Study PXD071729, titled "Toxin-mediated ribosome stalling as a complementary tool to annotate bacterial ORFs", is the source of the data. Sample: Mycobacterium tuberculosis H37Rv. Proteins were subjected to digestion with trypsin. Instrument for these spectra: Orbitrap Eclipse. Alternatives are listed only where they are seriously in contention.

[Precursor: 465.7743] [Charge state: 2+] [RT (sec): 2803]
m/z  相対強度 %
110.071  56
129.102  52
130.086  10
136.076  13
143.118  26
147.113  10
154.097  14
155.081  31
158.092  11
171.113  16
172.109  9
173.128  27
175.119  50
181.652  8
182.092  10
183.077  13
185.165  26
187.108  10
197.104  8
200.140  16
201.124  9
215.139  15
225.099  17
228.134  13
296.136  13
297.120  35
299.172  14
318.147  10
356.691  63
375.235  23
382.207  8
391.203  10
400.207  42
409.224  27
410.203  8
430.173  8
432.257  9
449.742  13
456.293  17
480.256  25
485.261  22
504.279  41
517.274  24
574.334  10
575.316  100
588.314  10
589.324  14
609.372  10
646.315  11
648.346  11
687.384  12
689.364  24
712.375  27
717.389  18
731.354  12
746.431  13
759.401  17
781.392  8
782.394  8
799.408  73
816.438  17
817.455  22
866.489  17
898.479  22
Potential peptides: {"IKDWQIK": 0.90}
Chemical formula: C44H71N11O11
Monoisotopic mass: 929.5335 Da
Error: +0.6 ppm
Bond coverage: 4 of 6
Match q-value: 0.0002
Ion assignments: y1 (147.113), y4 (574.334), y5 (689.364), y6 (817.455), y1-H2O (129.102), y1-NH3 (130.086)
Likely interfering peptide: QANLAVSHAESIR [z=3] - y1 (175.119), y3 (375.235), y4 (504.279), y5 (575.316), y6 (712.375), y7 (799.408)